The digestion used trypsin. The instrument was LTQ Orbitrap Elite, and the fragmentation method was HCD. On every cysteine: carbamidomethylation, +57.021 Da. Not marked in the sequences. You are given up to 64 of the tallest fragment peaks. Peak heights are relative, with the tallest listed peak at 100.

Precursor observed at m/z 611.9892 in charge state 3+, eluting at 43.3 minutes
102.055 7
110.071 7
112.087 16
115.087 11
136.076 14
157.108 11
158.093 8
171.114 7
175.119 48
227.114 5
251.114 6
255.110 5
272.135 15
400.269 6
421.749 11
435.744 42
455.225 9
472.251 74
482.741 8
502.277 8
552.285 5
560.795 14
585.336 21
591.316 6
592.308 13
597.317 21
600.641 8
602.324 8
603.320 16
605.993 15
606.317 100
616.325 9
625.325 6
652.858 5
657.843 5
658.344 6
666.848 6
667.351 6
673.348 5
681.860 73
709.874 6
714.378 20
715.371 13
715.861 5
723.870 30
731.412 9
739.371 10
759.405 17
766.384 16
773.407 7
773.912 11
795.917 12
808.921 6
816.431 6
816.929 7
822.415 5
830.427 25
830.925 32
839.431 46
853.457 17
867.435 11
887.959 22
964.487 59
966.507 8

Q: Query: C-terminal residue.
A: Arginine [R].

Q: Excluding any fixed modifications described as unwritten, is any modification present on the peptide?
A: No modifications to list.

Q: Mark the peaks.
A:
175.119 → y1 +R
502.277 → y4 +NVN
603.320 → y5 +T
766.384 → y6 +Y
867.435 → y7 +T
964.487 → y8 +P
482.741 → y8++
560.795 → y9++ +R
681.860 → y11++ +IE
739.371 → y12++ +D
795.917 → y13++ +L
839.431 → y14++ +S
472.251 → b4
585.336 → b5 +I
714.378 → b6 +E
435.744 → b7++ +R
616.325 → b10++ +PTY
666.848 → b11++ +T
723.870 → b12++ +N
773.407 → b13++ +V
830.427 → b14++ +N
157.108 → y1-H2O
158.093 → y1-NH3
272.135 → y2-NH3
552.285 → y9-NH3++
673.348 → y11-NH3++
830.925 → y14-NH3++
227.114 → b2-NH3
455.225 → b4-NH3
853.457 → b7-NH3
657.843 → b11-H2O++
605.993 → p-H2O+++
606.317 → p-NH3+++
102.055 → imm. E
112.087 → imm. R-NH3
136.076 → imm. Y
658.344 → b11-H2O++ M+1
667.351 → b11++ M+1
773.912 → b13++ M+1

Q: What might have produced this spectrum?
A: RSLDIERPTYTNVNR
Est. probability: 99%
Runners-up: none

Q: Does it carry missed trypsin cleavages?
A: Uncut after R1; total 1.

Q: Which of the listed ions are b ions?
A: b4, b5, b6, b7, b10, b11, b12, b13 and b14.